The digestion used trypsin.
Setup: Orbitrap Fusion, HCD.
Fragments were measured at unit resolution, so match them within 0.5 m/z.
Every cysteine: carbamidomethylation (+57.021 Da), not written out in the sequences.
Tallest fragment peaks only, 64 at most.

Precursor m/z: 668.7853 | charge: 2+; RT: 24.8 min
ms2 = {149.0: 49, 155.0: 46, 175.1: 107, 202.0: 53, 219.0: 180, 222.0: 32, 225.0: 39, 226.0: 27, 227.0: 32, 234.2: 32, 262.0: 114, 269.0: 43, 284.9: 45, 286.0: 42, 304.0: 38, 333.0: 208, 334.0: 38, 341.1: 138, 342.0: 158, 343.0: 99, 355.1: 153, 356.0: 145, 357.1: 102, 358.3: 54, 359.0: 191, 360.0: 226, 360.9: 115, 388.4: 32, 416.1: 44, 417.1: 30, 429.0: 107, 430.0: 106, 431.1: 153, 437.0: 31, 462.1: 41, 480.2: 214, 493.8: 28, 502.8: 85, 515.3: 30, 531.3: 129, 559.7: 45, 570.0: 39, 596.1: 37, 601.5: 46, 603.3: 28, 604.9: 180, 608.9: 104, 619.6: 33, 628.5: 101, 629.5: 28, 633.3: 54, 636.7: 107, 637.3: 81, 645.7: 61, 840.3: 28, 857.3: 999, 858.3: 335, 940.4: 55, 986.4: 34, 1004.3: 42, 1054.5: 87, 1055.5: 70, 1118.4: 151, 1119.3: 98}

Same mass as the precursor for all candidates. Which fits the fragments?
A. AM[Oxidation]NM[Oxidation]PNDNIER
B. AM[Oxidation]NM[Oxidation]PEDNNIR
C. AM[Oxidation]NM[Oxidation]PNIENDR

A, that is, AM[Oxidation]NM[Oxidation]PNDNIER. Matches (b and y ions) = 14 for A, 11 for B and 11 for C.

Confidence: 99%
Annotation: y1 at 175.1, b2-17 at 202.0, b2 at 219.0, y2 at 304.0, b3 at 333.0, b4-18 at 462.1, b4 at 480.2, y8^2 at 502.8, y4 at 531.3, y9^2 at 559.7, y10^2 at 633.3, y7-17 at 840.3, y7 at 857.3, y7+i at 858.3, y8-18 at 986.4, y8 at 1004.3, y9 at 1118.4, y9+i at 1119.3